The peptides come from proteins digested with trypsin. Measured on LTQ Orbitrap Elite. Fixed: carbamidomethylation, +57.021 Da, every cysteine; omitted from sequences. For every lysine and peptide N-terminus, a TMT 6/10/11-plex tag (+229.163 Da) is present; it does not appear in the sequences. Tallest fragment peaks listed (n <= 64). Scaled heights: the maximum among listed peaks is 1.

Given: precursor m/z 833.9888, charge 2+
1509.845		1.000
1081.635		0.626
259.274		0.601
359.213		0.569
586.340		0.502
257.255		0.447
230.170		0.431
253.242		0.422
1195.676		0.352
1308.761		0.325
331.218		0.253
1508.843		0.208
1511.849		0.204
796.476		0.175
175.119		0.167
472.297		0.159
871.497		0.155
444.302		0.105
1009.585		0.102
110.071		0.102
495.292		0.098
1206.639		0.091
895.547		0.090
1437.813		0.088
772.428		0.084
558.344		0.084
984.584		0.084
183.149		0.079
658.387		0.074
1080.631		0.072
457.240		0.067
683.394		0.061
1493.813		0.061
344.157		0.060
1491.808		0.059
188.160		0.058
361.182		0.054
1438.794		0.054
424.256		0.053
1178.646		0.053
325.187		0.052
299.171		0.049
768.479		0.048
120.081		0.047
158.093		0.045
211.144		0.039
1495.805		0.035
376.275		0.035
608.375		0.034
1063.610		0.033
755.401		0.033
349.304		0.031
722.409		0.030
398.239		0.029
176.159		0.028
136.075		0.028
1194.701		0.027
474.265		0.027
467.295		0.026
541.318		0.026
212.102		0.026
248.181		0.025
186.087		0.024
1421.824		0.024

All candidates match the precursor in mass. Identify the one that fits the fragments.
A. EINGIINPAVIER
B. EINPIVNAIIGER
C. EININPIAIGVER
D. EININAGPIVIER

B
Matched b and y ions: 9 for A, 19 for B, 8 for C and 8 for D.

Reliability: 99%
Fragment ions:
175.119  y1
361.182  y3
474.265  y4
658.387  y6
772.428  y7
871.497  y8
984.584  y9
1081.635  y10
541.318  y10 2+
1195.676  y11
1308.761  y12
359.213  b1
472.297  b2
586.340  b3
683.394  b4
796.476  b5
895.547  b6
1009.585  b7
1080.631  b8
158.093  y1-NH3
344.157  y3-NH3
457.240  y4-NH3
755.401  y7-NH3
1178.646  y11-NH3
331.218  a1
444.302  a2
558.344  a3
768.479  a5
183.149  int(PI-CO)
186.087  int(NA)
211.144  int(PI)
212.102  int(NP)
299.171  int(NAI)
325.187  int(INP)
398.239  int(IVNA)
424.256  int(NPIV)
495.292  int(PIVNA)
608.375  int(PIVNAI)
230.170  cleaved tag